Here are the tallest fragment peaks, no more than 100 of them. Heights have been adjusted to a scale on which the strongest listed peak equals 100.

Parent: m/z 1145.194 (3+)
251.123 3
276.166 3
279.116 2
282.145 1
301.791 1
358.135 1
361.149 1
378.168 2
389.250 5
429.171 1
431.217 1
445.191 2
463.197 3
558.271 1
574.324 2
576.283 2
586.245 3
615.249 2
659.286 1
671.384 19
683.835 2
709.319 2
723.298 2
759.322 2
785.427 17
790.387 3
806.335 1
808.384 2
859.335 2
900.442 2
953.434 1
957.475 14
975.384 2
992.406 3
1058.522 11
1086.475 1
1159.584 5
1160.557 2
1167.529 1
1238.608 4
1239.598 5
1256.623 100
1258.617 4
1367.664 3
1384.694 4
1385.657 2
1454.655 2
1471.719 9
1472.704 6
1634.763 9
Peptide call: FMTTIDVYDVANDQWYSQPTTGDNPGQLTR - 0.99
Modifications: none | Formula: C150H221N39O52S | Matched intensity: 87% | Bonds covered: 17 of 29 | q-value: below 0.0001 | Protein's organism: Sordaria macrospora | Precursor neutral mass: 3432.560 Da | Order not fixed by the main ion series: F1-M2, T3-D6, Y8-D9, V10-W15, G26-Q27, T29-R30
Fragment annotation: 1256.623 is y(12), 671.384 is y(6), 785.427 is y(7), 957.475 is y(9), 1058.522 is y(10), 1471.719 is y(14), 1634.763 is y(15), 1159.584 is y(11), 389.250 is y(3), 1239.598 is y(12)-NH3, 1238.608 is y(12)-H2O, 1384.694 is y(13), 276.166 is y(2), 463.197 is b(4)-H2O, 1367.664 is y(13)-NH3, 251.123 is a(2), 790.387 is b(7)-H2O, 586.245 is internal PTTGDN, 709.319 is b(6), 576.283 is b(5)-H2O, 279.116 is b(2), 808.384 is b(7), 683.835 is y(13)-H2O++, 574.324 is y(5), 900.442 is y(8), 378.168 is internal DVY, 1086.475 is b(9), 431.217 is internal TTID, 429.171 is internal ANDQ, 1167.529 is b(10)-H2O, 953.434 is b(8)-H2O, 358.135 is internal NDQ

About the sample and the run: This one is from Sordaria macrospora. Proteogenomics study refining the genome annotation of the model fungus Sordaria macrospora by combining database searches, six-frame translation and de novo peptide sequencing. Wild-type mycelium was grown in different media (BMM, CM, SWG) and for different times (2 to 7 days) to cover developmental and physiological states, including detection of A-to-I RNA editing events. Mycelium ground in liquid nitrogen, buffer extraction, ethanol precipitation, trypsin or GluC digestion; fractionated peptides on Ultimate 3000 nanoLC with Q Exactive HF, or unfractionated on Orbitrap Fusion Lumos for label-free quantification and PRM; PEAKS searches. The peptides result from digestion with trypsin.